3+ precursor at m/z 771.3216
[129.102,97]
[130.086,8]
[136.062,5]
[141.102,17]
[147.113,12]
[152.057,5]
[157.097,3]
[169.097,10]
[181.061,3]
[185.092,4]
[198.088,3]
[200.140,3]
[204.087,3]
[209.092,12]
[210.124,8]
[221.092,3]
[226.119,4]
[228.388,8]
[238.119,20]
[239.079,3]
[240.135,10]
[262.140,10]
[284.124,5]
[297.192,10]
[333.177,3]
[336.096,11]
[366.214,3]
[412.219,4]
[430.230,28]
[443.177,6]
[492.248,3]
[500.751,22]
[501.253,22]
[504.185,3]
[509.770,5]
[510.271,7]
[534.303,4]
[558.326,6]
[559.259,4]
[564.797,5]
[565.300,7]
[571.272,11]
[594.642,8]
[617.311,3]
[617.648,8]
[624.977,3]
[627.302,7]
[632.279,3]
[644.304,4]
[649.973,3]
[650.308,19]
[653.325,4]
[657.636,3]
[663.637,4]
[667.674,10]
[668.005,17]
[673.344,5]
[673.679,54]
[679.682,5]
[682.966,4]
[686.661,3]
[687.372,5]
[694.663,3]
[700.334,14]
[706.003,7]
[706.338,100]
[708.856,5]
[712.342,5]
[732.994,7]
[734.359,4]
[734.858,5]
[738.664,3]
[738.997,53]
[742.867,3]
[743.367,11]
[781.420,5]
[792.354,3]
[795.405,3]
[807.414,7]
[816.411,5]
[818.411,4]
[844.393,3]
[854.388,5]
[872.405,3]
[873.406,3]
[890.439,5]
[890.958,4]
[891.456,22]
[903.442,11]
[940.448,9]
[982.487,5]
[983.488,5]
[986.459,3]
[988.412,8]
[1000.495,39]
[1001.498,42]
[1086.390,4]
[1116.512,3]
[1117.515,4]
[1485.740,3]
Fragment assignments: {"147.113": "y1", "262.140": "y2", "333.177": "y3", "430.230": "y4", "558.326": "y5", "687.372": "y6", "816.411": "y7", "903.442": "y8", "1000.495": "y9", "500.751": "y9++", "564.797": "y10++", "129.102": "y1-H2O", "130.086": "y1-NH3", "412.219": "y4-H2O", "982.487": "y9-H2O", "742.867": "y14-H3PO4++", "890.958": "y17-H3PO4++", "169.097": "b2-H3PO4", "336.096": "b3-H3PO4", "504.185": "b5-H3PO4", "632.279": "b6-H3PO4", "1086.390": "b10-H3PO4", "239.079": "a2", "738.664": "precursor-H3PO4+++", "284.124": "int. PAD", "297.192": "int. PAK", "443.177": "int. PSEE", "571.272": "int. PSEEK", "501.253": "y9++ 13C", "983.488": "y9-H2O 13C", "1001.498": "y9 13C"}
Rank 1: S[Phospho]VS[Phospho]PAKS[Phospho]TGEKPSEEKPADK
How sure: 80%
Runners-up: S[Phospho]VS[Phospho]PAKST[Phospho]GEKPSEEKPADK, probability 15%

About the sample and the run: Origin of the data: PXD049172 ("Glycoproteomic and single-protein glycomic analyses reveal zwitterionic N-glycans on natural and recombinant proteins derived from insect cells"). Species listed for the study: Spodoptera frugiperda and Trichoplusia ni. The protein sample was treated with trypsin for digestion. Note that the instrument was Orbitrap Exploris 480.